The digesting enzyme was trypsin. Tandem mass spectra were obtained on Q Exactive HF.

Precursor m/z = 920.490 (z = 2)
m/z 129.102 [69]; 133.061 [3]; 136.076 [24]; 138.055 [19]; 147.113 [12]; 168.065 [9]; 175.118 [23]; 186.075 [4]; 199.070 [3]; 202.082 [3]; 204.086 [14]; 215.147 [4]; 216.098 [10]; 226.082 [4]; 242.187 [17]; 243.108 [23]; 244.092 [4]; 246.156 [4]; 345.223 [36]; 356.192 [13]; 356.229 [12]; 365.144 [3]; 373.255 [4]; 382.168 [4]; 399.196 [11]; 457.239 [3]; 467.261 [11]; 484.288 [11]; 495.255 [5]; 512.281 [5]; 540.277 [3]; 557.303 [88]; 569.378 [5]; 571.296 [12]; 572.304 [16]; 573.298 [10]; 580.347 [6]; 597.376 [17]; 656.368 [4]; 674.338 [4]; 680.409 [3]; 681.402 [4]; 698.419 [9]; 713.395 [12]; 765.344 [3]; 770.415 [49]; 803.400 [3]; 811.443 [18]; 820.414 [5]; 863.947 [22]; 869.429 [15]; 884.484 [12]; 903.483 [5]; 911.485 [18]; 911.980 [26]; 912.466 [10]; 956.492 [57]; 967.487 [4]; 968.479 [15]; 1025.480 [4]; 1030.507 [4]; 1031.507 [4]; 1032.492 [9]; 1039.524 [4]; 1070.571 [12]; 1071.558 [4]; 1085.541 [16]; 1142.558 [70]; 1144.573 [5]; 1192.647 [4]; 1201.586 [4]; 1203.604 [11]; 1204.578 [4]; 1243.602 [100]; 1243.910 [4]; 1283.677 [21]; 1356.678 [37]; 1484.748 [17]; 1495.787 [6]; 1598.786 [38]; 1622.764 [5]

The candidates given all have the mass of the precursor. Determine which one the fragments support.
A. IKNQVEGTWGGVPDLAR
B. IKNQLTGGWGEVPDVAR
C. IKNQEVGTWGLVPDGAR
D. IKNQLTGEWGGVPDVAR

D, that is, IKNQLTGEWGGVPDVAR.

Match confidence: very high
Assigned peaks: 175.118 y1; 246.156 y2; 345.223 y3; 557.303 y5; 656.368 y6; 713.395 y7; 770.415 y8; 956.492 y9; 1085.541 y10; 1142.558 y11; 1243.602 y12; 1356.678 y13; 1484.748 y14; 1598.786 y15; 863.947 y16^2+; 242.187 b2; 356.229 b3; 484.288 b4; 597.376 b5; 698.419 b6; 884.484 b8; 1070.571 b9; 1283.677 b12; 540.277 y5-NH3; 467.261 b4-NH3; 580.347 b5-NH3; 680.409 b6-H2O; 681.402 b6-NH3; 569.378 a5; 911.485 precursor-H2O^2+; 911.980 precursor-NH3^2+; 243.108 internal NQ; 356.192 internal NQL; 457.239 internal NQLT